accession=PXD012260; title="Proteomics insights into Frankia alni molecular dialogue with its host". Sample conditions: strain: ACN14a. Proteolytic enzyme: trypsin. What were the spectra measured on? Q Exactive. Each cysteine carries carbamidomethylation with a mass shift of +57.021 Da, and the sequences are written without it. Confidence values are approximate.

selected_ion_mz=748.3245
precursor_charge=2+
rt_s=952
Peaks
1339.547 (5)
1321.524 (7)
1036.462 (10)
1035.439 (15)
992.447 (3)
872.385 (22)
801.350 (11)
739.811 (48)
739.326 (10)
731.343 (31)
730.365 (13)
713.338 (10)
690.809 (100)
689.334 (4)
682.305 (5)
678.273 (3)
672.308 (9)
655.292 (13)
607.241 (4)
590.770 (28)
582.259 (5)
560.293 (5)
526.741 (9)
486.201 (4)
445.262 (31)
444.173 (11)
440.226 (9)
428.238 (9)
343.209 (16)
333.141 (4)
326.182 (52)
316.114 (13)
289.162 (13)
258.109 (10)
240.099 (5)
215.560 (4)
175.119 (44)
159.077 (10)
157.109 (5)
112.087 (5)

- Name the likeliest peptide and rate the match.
  * DAEQYAEEDRNR	firm, 99%

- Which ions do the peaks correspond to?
  - imm R-17, 112.087
- y1-18, 157.109
- a2, 159.077
- y1, 175.119
- int EQ-18, 240.099
- int EQ, 258.109
- y2, 289.162
- b3, 316.114
- y3-17, 428.238
- b4, 444.173
- y3, 445.262
- y8(2+), 526.741
- y4, 560.293
- y9-17(2+), 582.259
- y9(2+), 590.770
- b5, 607.241
- y10(2+), 655.292
- y5-17, 672.308
- b6, 678.273
- y5, 689.334
- y11(2+), 690.809
- p-18(2+), 739.326
- p-17(2+), 739.811
- y6-17, 801.350
- y7-17, 872.385
- b11, 1321.524

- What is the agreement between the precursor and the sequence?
  That is an error of +0.6 ppm, since the calculated m/z is 748.3240.